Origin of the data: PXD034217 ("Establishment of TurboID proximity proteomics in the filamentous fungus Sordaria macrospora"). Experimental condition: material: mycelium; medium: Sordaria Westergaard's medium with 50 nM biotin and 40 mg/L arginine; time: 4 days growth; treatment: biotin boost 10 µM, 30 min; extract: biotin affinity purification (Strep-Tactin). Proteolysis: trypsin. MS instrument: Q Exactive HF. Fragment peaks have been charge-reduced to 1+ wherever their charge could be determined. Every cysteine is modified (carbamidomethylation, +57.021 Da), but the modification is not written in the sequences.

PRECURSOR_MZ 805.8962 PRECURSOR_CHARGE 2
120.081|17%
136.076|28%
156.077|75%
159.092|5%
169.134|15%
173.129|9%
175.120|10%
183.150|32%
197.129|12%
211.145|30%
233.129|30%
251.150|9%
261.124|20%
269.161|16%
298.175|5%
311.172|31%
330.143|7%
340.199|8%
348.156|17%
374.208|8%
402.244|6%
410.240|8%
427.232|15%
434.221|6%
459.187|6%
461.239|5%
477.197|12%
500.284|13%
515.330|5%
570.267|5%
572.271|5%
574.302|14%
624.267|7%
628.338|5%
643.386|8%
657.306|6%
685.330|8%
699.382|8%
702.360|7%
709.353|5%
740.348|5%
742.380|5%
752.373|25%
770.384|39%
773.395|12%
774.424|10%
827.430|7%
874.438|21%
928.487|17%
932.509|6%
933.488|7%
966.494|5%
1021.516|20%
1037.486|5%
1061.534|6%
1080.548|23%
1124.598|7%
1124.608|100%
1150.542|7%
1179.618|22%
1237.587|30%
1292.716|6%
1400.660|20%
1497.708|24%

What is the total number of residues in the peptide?
Length: 14 residues.

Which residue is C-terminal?
Histidine, i.e. H.

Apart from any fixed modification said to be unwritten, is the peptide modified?
Negative.

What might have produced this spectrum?
  LPYSEFTAQFSALH 0.99

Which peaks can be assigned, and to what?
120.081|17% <imm F>
136.076|28% <imm Y>
156.077|75% <y1>
159.092|5% <n/a>
169.134|15% <n/a>
173.129|9% <n/a>
175.120|10% <n/a>
183.150|32% <a2>
197.129|12% <n/a>
211.145|30% <b2>
233.129|30% <internal PY-CO>
251.150|9% <y2-H2O>
261.124|20% <internal PY>
269.161|16% <y2>
298.175|5% <n/a>
311.172|31% <n/a>
330.143|7% <internal PYS-H2O>
340.199|8% <y3>
348.156|17% <internal PYS>
374.208|8% <b3>
402.244|6% <n/a>
410.240|8% <n/a>
427.232|15% <y4>
434.221|6% <n/a>
459.187|6% <n/a>
461.239|5% <b4>
477.197|12% <internal PYSE>
500.284|13% <n/a>
515.330|5% <n/a>
570.267|5% <n/a>
572.271|5% <b5-H2O>
574.302|14% <y5>
624.267|7% <internal PYSEF>
628.338|5% <n/a>
643.386|8% <n/a>
657.306|6% <n/a>
685.330|8% <y6-NH3>
699.382|8% <n/a>
702.360|7% <y6>
709.353|5% <n/a>
740.348|5% <y13-H2O²⁺>
742.380|5% <n/a>
752.373|25% <n/a>
770.384|39% <n/a>
773.395|12% <y7>
774.424|10% <n/a>
827.430|7% <n/a>
874.438|21% <y8>
928.487|17% <n/a>
932.509|6% <n/a>
933.488|7% <n/a>
966.494|5% <n/a>
1021.516|20% <y9>
1037.486|5% <b9>
1061.534|6% <n/a>
1080.548|23% <n/a>
1124.598|7% <n/a>
1124.608|100% <n/a>
1150.542|7% <y10>
1179.618|22% <n/a>
1237.587|30% <y11>
1292.716|6% <n/a>
1400.660|20% <y12>
1497.708|24% <y13>

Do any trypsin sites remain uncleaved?
None were missed.

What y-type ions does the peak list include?
y1, y2, y3, y4, y5, y6, y7, y8, y9, y10, y11, y12 and y13.

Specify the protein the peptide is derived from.
Biotin carboxylase (SMACR_09567, A0A8S8ZG96), residues 830 to 843.

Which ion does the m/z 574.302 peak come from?
That's y5 at m/z 574.302, in other words the last 5 residues (FSALH), charge 1+.